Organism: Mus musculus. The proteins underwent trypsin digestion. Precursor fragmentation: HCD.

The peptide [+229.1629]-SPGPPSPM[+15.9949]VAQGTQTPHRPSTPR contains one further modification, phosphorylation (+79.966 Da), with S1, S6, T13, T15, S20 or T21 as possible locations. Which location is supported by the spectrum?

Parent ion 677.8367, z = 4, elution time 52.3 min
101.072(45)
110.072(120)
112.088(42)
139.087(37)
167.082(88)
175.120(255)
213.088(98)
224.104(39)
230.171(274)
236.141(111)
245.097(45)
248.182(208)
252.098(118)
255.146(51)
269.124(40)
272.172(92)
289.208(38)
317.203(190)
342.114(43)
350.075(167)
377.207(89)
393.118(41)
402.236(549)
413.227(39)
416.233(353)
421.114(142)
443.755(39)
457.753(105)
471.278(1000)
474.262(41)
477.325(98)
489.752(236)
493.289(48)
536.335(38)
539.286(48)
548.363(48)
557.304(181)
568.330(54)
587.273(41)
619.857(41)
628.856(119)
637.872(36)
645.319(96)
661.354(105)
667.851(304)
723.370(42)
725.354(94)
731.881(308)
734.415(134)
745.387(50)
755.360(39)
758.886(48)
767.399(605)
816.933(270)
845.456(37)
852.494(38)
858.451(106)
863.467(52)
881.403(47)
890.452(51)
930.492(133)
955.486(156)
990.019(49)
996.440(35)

S6 bears the modification, and the peptide is [+229.1629]-SPGPPS[+79.9663]PM[+15.9949]VAQGTQTPHRPSTPR. Agreement with b1 at 317.203, b3 at 471.278 and b4 at 568.330 is found for S6 but not for S1. Agreement with y12++ at 667.851, y13++ at 731.881 and y14++ at 767.399 is found for S6 but not for T13. Fits S6, not T15: y12++ at 667.851, y13++ at 731.881 and y14++ at 767.399.

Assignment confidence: 99%
Fragment assignments:
b3 471.278
y14++ 767.399
y13++ 731.881
y12++ 667.851
cleaved tag 230.171
y15++ 816.933
y1 175.120
b1 317.203
y5 557.304
y8-NH3 930.492
H immonium 110.072
y16-CH4SO++ 858.451
y2 272.172
b4 568.330
y2-NH3 255.146
y16++ 890.452
y14-NH3++ 758.886
internal PM[+15.9949] 245.097
Q immonium 101.072
R-NH3 immonium 112.088
y13-NH3++ 723.370
y8++ 474.262
a1 289.208